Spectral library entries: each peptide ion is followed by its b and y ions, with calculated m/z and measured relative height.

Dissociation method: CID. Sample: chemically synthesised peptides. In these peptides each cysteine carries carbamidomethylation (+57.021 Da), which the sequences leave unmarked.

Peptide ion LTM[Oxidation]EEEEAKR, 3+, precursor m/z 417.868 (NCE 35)
[519.232,100] = y(8)^2
[569.756,57] = y(9)^2
[215.139,11] = b(2)
[445.714,9] = y(7)^2
[316.672,8] = y(5)^2
[374.251,6] = y(3)
[503.294,5] = y(4)
[303.214,5] = y(2)
[381.193,5] = y(6)^2
[175.119,4] = y(1)
[152.111,4] = y(2)^2
[362.174,2] = b(3)
[252.150,2] = y(4)^2
[620.260,2] = b(5)
[539.242,2] = b(9)^2
[632.336,1] = y(5)
[761.379,1] = y(6)
[749.302,1] = b(6)
[491.217,1] = b(4)
[878.345,1] = b(7)
[890.421,1] = y(7)

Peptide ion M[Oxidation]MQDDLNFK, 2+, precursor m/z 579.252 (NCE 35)
[879.421,100] = y(7)
[751.362,83] = y(6)
[279.083,29] = b(2)
[408.224,28] = y(3)
[521.308,28] = y(4)
[522.169,25] = b(4)
[407.142,23] = b(3)
[637.196,21] = b(5)
[294.181,20] = y(2)
[636.335,20] = y(5)
[1011.391,15] = b(8)
[750.280,12] = b(6)
[1010.461,12] = y(8)
[864.323,12] = b(7)
[505.734,5] = y(8)^2
[440.214,5] = y(7)^2
[376.185,2] = y(6)^2
[261.158,2] = y(4)^2

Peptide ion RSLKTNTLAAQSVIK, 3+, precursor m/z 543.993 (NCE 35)
[716.430,100] = y(7)
[645.393,41] = y(6)
[829.514,23] = y(8)
[485.319,23] = b(4)
[457.775,14] = b(8)^2
[357.224,14] = b(3)
[685.891,11] = b(13)^2
[700.410,8] = b(6)
[636.357,8] = b(12)^2
[574.356,8] = y(5)
[930.562,7] = y(9)
[350.709,7] = b(6)^2
[493.293,6] = b(9)^2
[260.197,6] = y(2)
[446.297,6] = y(4)
[592.841,5] = b(11)^2
[586.367,5] = b(5)
[742.433,5] = b(14)^2
[401.233,4] = b(7)^2
[528.812,4] = b(10)^2
[359.265,2] = y(3)
[737.435,2] = y(14)^2
[637.377,2] = y(12)^2
[244.140,2] = b(2)
[293.687,2] = b(5)^2
[801.458,2] = b(7)
[914.542,1] = b(8)
[415.261,1] = y(8)^2
[1044.605,1] = y(10)
[243.163,1] = b(4)^2
[1056.616,1] = b(10)
[985.579,1] = b(9)
[693.919,1] = y(13)^2
[323.200,1] = y(6)^2
[1145.652,1] = y(11)
[573.330,1] = y(11)^2
[180.136,1] = y(3)^2
[1184.675,1] = b(11)
[179.116,1] = b(3)^2
[1273.747,1] = y(12)

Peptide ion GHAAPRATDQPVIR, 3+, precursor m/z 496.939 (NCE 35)
[647.865,100] = y(12)^2
[612.346,41] = y(11)^2
[612.383,41] = y(5)
[195.088,15] = b(2)
[576.828,14] = y(10)^2
[439.217,10] = b(9)^2
[266.125,5] = b(3)
[484.324,3] = y(4)
[337.162,2] = b(4)
[601.307,2] = b(12)^2
[657.849,1] = b(13)^2
[175.119,1] = y(1)
[381.704,1] = b(8)^2
[503.247,1] = b(10)^2
[242.666,1] = y(4)^2
[551.773,1] = b(11)^2
[295.662,1] = b(6)^2
[450.251,1] = y(8)^2
[387.271,1] = y(3)
[727.410,1] = y(6)
[716.394,1] = y(13)^2
[899.495,1] = y(8)
[828.457,1] = y(7)
[364.208,1] = y(6)^2
[434.215,1] = b(5)
[590.316,1] = b(6)
[661.353,1] = b(7)
[528.301,1] = y(9)^2
[1201.607,1] = b(12)
[1005.486,1] = b(10)
[288.203,1] = y(2)
[169.085,1] = b(4)^2
[877.427,1] = b(9)

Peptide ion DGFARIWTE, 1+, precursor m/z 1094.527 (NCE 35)
[979.500,100] = y(8)
[947.473,7] = b(8)
[547.262,4] = b(5)
[846.426,2] = b(7)
[660.346,1] = b(6)
[775.410,1] = y(6)
[922.478,1] = y(7)
[704.373,1] = y(5)
[391.161,1] = b(4)
[320.124,1] = b(3)
[548.271,1] = y(4)
[435.187,1] = y(3)

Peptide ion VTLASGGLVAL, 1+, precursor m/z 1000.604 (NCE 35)
[798.472,100] = b(9)
[869.509,83] = b(10)
[699.404,41] = b(8)
[616.366,6] = y(7)
[800.488,6] = y(9)
[687.404,5] = y(8)
[529.298,3] = b(6)
[529.334,3] = y(6)
[586.320,3] = b(7)
[385.245,1] = b(4)
[472.277,1] = b(5)
[472.313,1] = y(5)
[901.535,1] = y(10)
[415.292,1] = y(4)
[314.207,1] = b(3)
[302.207,1] = y(3)

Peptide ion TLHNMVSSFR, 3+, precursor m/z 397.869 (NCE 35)
[363.684,100] = y(6)^2
[392.195,24] = b(7)^2
[215.139,19] = b(2)
[352.198,6] = b(3)
[175.119,2] = y(1)
[322.187,2] = y(2)
[466.241,2] = b(4)
[420.705,1] = y(7)^2
[299.144,1] = b(5)^2
[509.245,1] = b(9)^2
[409.219,1] = y(3)
[435.711,1] = b(8)^2
[696.350,1] = b(6)
[726.360,1] = y(6)
[298.164,1] = y(5)^2
[595.320,1] = y(5)
[783.382,1] = b(7)
[597.281,1] = b(5)
[870.414,1] = b(8)
[348.679,1] = b(6)^2
[161.597,1] = y(2)^2

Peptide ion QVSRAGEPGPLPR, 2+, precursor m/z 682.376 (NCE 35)
[636.383,100] = y(6)
[728.369,62] = b(7)
[618.346,14] = y(12)^2
[893.484,12] = y(9)
[1092.580,11] = b(11)
[822.447,7] = y(8)
[482.309,7] = y(4)
[542.305,5] = b(5)
[599.326,5] = b(6)
[490.251,5] = b(10)^2
[882.443,4] = b(9)
[568.812,4] = y(11)^2
[272.172,4] = y(2)
[471.267,3] = b(4)
[1189.632,3] = b(12)
[539.330,2] = y(5)
[525.296,2] = y(10)^2
[441.725,2] = b(9)^2
[595.320,2] = b(12)^2
[765.425,2] = y(7)
[315.166,1] = b(3)
[825.421,1] = b(8)
[385.256,1] = y(3)
[383.216,1] = y(7)^2
[300.167,1] = b(6)^2
[1235.686,1] = y(12)
[447.246,1] = y(9)^2
[979.496,1] = b(10)
[228.134,1] = b(2)
[318.695,1] = y(6)^2
[413.214,1] = b(8)^2
[1136.617,1] = y(11)
[1049.585,1] = y(10)

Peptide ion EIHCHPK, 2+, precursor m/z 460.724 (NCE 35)
[380.193,100] = b(3)
[339.661,98] = y(5)^2
[541.255,75] = y(4)
[244.166,74] = y(2)
[677.282,58] = b(5)
[381.224,36] = y(3)
[396.203,26] = y(6)^2
[243.134,22] = b(2)
[678.314,20] = y(5)
[387.671,13] = b(6)^2
[271.131,9] = y(4)^2

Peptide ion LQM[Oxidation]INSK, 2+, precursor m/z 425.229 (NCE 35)
[608.307,100] = y(5)
[242.150,37] = b(2)
[368.687,25] = y(6)^2
[461.272,19] = y(4)
[348.188,18] = y(3)
[389.185,14] = b(3)
[234.145,10] = y(2)
[736.366,9] = y(6)
[502.269,4] = b(4)
[703.344,4] = b(6)
[147.113,4] = y(1)
[616.312,2] = b(5)
[231.140,1] = y(4)^2